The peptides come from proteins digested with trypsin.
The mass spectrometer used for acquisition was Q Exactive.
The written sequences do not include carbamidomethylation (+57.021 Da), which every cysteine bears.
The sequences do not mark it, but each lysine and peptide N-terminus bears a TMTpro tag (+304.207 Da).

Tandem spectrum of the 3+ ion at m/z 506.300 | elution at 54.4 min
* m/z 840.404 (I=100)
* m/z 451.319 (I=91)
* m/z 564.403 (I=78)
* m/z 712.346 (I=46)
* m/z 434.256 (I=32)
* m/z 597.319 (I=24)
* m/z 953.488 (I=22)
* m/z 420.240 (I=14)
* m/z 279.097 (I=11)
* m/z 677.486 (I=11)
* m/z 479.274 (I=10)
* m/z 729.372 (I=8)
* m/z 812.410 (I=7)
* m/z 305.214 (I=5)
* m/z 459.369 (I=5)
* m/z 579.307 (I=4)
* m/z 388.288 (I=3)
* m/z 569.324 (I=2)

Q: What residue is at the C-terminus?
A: K, that is, lysine.

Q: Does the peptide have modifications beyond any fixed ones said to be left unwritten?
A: No.

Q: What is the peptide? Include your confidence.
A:
1. EYDQLLK | high, 99%

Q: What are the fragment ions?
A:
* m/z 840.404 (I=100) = b4
* m/z 451.319 (I=91) = y1
* m/z 564.403 (I=78) = y2
* m/z 712.346 (I=46) = b3
* m/z 434.256 (I=32) = b1
* m/z 597.319 (I=24) = b2
* m/z 953.488 (I=22) = b5
* m/z 420.240 (I=14) = none
* m/z 279.097 (I=11) = int YD
* m/z 677.486 (I=11) = y3
* m/z 479.274 (I=10) = none
* m/z 729.372 (I=8) = none
* m/z 812.410 (I=7) = a4
* m/z 305.214 (I=5) = tag ion
* m/z 459.369 (I=5) = none
* m/z 579.307 (I=4) = b2-H2O
* m/z 388.288 (I=3) = none
* m/z 569.324 (I=2) = a2

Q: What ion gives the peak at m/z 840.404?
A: m/z 840.404 is identified as b4, representing the first 4 residues (EYDQ), charge 1+.

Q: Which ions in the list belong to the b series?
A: b1, b2, b3, b4 and b5.